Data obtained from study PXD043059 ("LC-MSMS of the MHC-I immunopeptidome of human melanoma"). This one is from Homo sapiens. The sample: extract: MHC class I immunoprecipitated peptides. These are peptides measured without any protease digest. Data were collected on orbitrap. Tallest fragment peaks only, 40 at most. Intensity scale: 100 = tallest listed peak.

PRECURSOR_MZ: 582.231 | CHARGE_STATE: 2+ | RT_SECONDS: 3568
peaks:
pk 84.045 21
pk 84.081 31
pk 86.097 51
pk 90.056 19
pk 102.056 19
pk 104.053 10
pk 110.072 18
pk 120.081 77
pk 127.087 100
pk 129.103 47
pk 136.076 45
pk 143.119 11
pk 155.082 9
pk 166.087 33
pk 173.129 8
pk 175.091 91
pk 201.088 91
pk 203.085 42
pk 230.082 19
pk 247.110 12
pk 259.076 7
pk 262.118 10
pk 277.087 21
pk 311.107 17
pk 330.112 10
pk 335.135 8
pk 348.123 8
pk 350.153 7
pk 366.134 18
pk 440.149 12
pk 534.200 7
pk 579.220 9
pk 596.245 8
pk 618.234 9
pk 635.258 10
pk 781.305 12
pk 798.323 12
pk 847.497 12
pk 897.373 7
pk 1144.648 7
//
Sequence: AMFNGNYM[Oxidation]EA
Certainty: 0.99
Elemental formula: C49H70N12O17S2
Share of listed intensity explained: 59%
Cleavages seen: 5 of 9
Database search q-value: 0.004
Protein match: Rho-related BTB domain-containing protein 3 (RHOBTB3, O94955)
Observed mass: 1162.447 Da
Residues the ladder does not order: A1-M2, N4-N6, M8-E9
Ions assigned:
175.091	a2
201.088	y2-18
120.081	immonium F
136.076	immonium Y
203.085	b2
277.087	internal M[Oxidation]E
84.045	immonium E-18
90.056	y1
102.056	immonium E
366.134	y3
311.107	internal YM[Oxidation]
781.305	b7-17
440.149	internal YM[Oxidation]E
798.323	b7
262.118	internal FN
635.258	b6
104.053	immonium M
618.234	b6-17
348.123	y3-18
335.135	internal GNY
897.373	y8-64
259.076	internal M[Oxidation]E-18
350.153	b3